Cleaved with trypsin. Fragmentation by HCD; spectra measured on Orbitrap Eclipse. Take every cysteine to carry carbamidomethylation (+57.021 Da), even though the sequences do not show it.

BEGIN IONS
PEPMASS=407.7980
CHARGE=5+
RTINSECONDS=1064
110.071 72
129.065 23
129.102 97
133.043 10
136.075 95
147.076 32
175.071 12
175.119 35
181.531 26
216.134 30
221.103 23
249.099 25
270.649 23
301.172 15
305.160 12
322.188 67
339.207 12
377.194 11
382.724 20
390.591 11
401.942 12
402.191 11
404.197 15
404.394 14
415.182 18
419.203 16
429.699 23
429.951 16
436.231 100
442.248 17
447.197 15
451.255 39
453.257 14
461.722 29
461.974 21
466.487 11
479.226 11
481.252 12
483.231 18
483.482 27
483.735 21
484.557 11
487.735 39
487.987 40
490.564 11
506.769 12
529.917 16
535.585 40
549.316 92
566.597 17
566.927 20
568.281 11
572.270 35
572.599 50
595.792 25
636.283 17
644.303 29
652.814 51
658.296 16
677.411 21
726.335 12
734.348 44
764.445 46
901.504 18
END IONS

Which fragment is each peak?
175.119 y1 +R | 322.188 y2 +F | 436.231 y3 +N | 549.316 y4 +I | 677.411 y5 +K | 339.207 y5^2 | 764.445 y6 +S | 382.724 y6^2 | 901.504 y7 +H | 451.255 y7^2 | 301.172 y7^3 | 595.792 y9^2 +CE | 652.814 y10^2 +N | 734.348 y11^2 +Y | 535.585 y12^3 +H | 175.071 b2 +SS | 568.281 b5 +KQH | 305.160 y2-NH3 | 419.203 y3-NH3 | 442.248 y7-H2O^2 | 506.769 y8-H2O^2 | 644.303 y10-NH3^2 | 147.076 a2 | 404.197 prec-H2O^5 | 404.394 prec-NH3^5 | 216.134 int(SK) | 481.252 int(SKQH) | 110.071 H immonium | 133.043 C(cam) immonium | 136.075 Y immonium

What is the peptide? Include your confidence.
  SSKQHYNCEHSKINFR 99%

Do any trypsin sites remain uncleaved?
2 missed, following K3 and K12.

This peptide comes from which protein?
Serpin H1 (SERPINH1, P50454), residues 149 to 164.

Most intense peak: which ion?
m/z 436.231 is due to y3, that is, the last 3 residues (NFR), charge 1+.

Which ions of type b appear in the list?
b2 and b5.